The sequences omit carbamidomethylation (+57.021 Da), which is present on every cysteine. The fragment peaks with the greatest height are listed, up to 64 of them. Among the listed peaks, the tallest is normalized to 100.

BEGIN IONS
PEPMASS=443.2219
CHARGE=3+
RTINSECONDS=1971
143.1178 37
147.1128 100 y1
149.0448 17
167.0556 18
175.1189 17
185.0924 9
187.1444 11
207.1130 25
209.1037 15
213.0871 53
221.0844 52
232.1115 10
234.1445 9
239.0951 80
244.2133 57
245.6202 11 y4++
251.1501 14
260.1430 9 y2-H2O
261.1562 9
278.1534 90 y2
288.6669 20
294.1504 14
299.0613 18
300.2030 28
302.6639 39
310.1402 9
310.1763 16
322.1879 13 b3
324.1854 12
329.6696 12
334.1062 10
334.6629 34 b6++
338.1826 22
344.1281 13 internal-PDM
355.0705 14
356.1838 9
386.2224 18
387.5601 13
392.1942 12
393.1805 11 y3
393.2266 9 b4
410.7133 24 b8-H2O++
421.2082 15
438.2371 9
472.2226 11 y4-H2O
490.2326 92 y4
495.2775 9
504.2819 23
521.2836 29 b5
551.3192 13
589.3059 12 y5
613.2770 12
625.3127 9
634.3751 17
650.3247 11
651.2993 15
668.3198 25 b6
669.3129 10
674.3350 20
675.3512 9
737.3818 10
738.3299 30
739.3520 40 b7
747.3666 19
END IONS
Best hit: IAHAQM[+15.9949]AVPDMK [confident, 99%]
Formula: C56H94N16O17S2; Precursor mass error: +1.1 ppm; Cleavages seen: 9 of 11; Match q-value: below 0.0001

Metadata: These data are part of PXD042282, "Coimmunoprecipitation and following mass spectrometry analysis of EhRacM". The biological source of the sample is Entamoeba histolytica HM-1:IMSS. Digestion: trypsin. Recorded on Orbitrap Fusion Lumos.